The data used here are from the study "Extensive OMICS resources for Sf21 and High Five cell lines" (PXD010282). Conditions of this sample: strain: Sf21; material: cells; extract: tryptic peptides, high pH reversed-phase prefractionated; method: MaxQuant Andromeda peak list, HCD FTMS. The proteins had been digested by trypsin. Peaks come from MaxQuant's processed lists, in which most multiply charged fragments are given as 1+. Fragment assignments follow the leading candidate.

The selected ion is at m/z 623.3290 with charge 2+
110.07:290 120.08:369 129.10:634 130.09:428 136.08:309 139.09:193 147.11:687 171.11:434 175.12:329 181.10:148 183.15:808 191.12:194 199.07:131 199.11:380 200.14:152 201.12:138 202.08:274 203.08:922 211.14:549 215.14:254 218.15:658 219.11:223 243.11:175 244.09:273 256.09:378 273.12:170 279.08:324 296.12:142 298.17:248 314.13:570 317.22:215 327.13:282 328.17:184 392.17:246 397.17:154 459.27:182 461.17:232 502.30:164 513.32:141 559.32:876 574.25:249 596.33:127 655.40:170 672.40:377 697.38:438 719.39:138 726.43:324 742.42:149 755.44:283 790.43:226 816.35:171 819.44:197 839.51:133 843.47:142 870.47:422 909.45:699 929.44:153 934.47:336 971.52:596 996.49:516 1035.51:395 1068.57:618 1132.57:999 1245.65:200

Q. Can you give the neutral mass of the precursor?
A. Mass (neutral) 1244.643 Da, computed as (m/z − 1.00728) × 2.

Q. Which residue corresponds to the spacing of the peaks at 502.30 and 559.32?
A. Here the gap is 57.02, a match for glycine (G) with its residue mass of 57.02.

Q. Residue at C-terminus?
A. K = lysine.

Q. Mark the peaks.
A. 147.11 = y1 +K | 218.15 = y2 +A | 317.22 = y3 +V | 502.30 = y5 +GQ | 559.32 = y6 +G | 672.40 = y7 +I | 819.44 = y8 +M(+15.99) | 934.47 = y9 +D | 1035.51 = y10 +T | 1132.57 = y11 +P | 211.14 = b2 +LP | 574.25 = b5 +TDM(+15.99) | 929.44 = b9 | 129.10 = y1-H2O | 130.09 = y1-NH3 | 200.14 = y2-H2O | 201.12 = y2-NH3 | 755.44 = y8-CH4SO | 870.47 = y9-CH4SO | 971.52 = y10-CH4SO | 1068.57 = y11-CH4SO | 183.15 = a2 | 1245.65 = p | 243.11 = internal GGQ | 461.17 = internal PTDM(+15.99)

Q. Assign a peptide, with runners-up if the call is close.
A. LPTDM(+15.99)IGGQVAK, firm

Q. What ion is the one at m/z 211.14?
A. The peak at m/z 211.14 belongs to b2, i.e. the first 2 residues (LP), charge 1+.

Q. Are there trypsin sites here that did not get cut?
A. Zero.

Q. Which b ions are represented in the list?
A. b2, b5 and b9.

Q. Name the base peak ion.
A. m/z 1132.57 is y11: the last 11 residues (PTDMIGGQVAK), charge 1+.